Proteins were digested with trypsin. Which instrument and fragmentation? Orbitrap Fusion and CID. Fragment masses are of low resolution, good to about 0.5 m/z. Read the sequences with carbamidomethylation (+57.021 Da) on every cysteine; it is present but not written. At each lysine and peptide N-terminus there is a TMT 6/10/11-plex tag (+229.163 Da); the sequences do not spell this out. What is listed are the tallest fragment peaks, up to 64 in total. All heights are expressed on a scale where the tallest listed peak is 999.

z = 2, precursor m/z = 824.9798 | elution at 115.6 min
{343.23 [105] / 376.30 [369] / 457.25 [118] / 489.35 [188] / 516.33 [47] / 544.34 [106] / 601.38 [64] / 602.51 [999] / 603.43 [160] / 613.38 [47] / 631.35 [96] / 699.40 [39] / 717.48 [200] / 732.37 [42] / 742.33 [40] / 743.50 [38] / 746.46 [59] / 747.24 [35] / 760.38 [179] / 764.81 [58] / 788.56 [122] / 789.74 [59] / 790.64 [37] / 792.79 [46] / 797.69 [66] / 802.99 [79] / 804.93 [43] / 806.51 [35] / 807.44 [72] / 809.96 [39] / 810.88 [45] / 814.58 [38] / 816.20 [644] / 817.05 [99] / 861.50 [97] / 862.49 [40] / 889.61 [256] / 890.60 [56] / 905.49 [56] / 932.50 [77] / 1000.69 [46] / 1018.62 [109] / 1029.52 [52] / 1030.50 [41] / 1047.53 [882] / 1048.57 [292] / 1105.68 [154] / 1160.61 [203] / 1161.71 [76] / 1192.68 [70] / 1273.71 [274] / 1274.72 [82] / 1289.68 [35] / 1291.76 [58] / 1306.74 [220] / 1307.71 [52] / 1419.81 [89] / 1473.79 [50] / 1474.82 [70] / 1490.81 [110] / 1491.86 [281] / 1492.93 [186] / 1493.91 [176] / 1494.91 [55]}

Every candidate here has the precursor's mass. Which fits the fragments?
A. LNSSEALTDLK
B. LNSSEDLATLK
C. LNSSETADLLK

C

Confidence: 0.99
What each peak is:
343.23	b1
376.30	y1
457.25	b2
489.35	y2
516.33	a3
544.34	b3
602.51	y3
613.38	b4-H2O
631.35	b4
699.40	y4-H2O
717.48	y4
732.37	a5
742.33	b5-H2O
760.38	b5
788.56	y5
789.74	y5 iso1
816.20	prec-H2O++
861.50	b6
862.49	b6 iso1
889.61	y6
890.60	y6 iso1
932.50	b7
1000.69	y7-H2O
1018.62	y7
1029.52	b8-H2O
1047.53	b8
1048.57	b8 iso1
1105.68	y8
1160.61	b9
1161.71	b9 iso1
1192.68	y9
1273.71	b10
1274.72	b10 iso1
1289.68	y10-NH3
1306.74	y10
1307.71	y10 iso1